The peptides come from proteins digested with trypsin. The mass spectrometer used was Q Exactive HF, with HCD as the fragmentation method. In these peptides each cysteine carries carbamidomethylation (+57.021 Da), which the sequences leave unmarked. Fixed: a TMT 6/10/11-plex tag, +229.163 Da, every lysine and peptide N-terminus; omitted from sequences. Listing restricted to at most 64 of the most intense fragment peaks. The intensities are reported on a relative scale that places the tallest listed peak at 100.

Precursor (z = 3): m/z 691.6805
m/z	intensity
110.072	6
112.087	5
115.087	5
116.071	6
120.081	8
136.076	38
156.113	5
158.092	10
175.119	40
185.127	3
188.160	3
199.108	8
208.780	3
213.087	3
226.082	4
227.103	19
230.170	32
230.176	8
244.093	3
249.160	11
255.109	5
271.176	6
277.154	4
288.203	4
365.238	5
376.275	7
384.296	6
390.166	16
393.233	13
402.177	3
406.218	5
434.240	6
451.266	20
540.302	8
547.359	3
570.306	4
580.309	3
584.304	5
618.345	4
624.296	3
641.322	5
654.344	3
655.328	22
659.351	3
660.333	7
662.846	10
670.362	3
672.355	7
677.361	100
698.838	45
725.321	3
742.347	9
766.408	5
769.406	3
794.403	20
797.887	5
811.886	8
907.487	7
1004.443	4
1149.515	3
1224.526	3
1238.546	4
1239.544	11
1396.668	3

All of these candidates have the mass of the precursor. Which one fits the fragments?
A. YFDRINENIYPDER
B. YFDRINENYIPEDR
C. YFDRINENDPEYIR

C, that is, YFDRINENDPEYIR.

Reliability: 99%
Explained peaks:
  112.087 imm R-NH3
  120.081 imm F
  136.076 imm Y
  158.092 y1-NH3
  175.119 y1
  199.108 int PE-CO
  213.087 int DP
  226.082 int NE-H2O
  227.103 int PE
  230.170 whole tag
  244.093 int NE
  249.160 int YI-CO
  271.176 y2-NH3
  277.154 int YI
  288.203 y2
  365.238 a1
  390.166 int PEY
  393.233 b1
  406.218 b4 2+
  434.240 y3-NH3
  451.266 y3
  540.302 b2
  580.309 y4
  584.304 b7 2+
  641.322 b8 2+
  655.328 b3
  659.351 y5-H2O
  660.333 y5-NH3
  677.361 y5
  698.838 b9 2+
  794.403 b4-NH3
  811.886 b11 2+
  907.487 b5-NH3
  1149.515 y9
  1396.668 b9